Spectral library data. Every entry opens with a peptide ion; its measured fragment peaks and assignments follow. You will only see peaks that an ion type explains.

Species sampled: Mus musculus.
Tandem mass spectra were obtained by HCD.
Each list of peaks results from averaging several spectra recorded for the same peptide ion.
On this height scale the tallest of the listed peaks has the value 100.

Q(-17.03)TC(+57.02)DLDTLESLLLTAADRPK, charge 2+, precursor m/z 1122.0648
244.17	7	y2
276.07	7	internal C(+57.02)D
355.11	13	b3-H2O
373.12	11	b3
400.27	33	y3
488.15	100	b4
573.24	7	a5
586.33	27	y5
601.23	54	b5
657.37	34	y6
698.25	6	b6-H2O
716.26	15	b6
758.42	65	y7
799.29	33	b7-H2O
817.31	58	b7
871.50	60	y8
878.50	7	y16²⁺
879.00	11	y16²⁺+i
912.38	30	b8-H2O
930.40	7	b8
984.59	50	y9
1041.43	6	b9-H2O
1059.44	16	b9
1097.68	25	y10
1113.05	13	precursor-H2O²⁺
1128.45	6	b10-H2O
1184.71	53	y11
1241.55	15	b11-H2O
1313.75	60	y12
1426.84	25	y13
1527.86	21	y14
1642.90	24	y15
Certainty: high, 99%

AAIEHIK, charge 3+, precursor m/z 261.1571
84.04	3	immonium E-H2O
84.08	13	immonium K-NH3
86.10	100	immonium L/I
102.06	2	immonium E
110.07	16	immonium H
115.09	18	a2
129.10	12	y1-H2O
130.09	9	y1-NH3
143.08	5	b2
147.11	14	y1
157.13	37	internal AI-CO
185.13	3	internal AI
223.15	8	internal HI-CO
239.11	2	internal EH-CO
242.19	2	y2-H2O
249.10	20	internal EH-H2O
250.10	2	internal EH-H2O+i
251.15	9	internal HI
267.11	27	internal EH
362.18	4	internal IEH-H2O
380.19	19	internal IEH
397.25	6	y3
508.29	6	y4-H2O
526.30	11	y4
639.38	2	y5
Certainty: high, 99%

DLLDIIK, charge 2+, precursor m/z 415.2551
84.08	4	immonium K-NH3
86.10	62	immonium L/I
88.04	5	a1
129.10	6	y1-H2O
130.09	7	y1-NH3
147.11	17	y1
199.18	5	internal LL-CO
201.12	100	a2
227.18	1	internal LL
229.12	21	b2
242.19	1	y2-H2O
260.20	11	y2
314.21	2	a3
342.20	21	b3
373.28	7	y3
455.29	2	internal LLDI
488.31	10	y4
601.39	19	y5
Certainty: fairly high, 85%